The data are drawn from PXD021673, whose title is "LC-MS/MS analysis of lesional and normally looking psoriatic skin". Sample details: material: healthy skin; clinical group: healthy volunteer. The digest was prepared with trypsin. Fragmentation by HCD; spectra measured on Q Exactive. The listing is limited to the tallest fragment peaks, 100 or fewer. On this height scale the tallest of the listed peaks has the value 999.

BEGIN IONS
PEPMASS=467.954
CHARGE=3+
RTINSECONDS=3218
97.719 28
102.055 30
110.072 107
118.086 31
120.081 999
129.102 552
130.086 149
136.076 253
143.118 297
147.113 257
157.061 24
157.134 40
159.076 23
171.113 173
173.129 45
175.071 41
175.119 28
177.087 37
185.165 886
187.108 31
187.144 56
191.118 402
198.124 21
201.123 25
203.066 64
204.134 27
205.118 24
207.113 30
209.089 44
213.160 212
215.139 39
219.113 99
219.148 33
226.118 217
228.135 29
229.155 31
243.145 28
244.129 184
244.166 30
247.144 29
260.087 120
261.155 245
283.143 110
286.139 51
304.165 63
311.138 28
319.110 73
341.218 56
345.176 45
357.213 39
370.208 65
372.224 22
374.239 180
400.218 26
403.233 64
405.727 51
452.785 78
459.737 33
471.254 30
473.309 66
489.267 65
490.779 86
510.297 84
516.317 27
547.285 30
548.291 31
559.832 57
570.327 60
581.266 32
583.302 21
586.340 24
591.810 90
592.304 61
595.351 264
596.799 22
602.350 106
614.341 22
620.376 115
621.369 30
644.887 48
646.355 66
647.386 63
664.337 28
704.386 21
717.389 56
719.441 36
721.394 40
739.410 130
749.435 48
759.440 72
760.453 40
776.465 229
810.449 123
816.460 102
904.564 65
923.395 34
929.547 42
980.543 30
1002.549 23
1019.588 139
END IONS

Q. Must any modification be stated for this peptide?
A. No.

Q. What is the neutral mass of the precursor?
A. The expression (m/z − 1.00728) × 3 evaluates to 1400.840 Da.

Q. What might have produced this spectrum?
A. {"LVAVDKGVFVLNK": "99%"}

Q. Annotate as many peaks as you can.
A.
mz,ion
120.081,immonium F
129.102,y1-H2O
130.086,y1-NH3
143.118,internal-VA-CO
147.113,y1
171.113,internal-VA
185.165,a2
213.160,b2
219.148,internal-VF-CO
228.135,internal-LN
243.145,y2-H2O
244.129,y2-NH3
247.144,internal-VF
261.155,y2
286.139,internal-AVD
304.165,internal-GVF
357.213,y3-NH3
374.239,y3
400.218,internal-VDKG
403.233,internal-GVFV
452.785,y8 2+
473.309,y4
510.297,y9 2+
559.832,y10 2+
586.340,y11-H2O 2+
595.351,y11 2+
620.376,y5
644.887,y12 2+
719.441,y6
759.440,y7-NH3
776.465,y7
904.564,y8
929.547,b9
1019.588,y9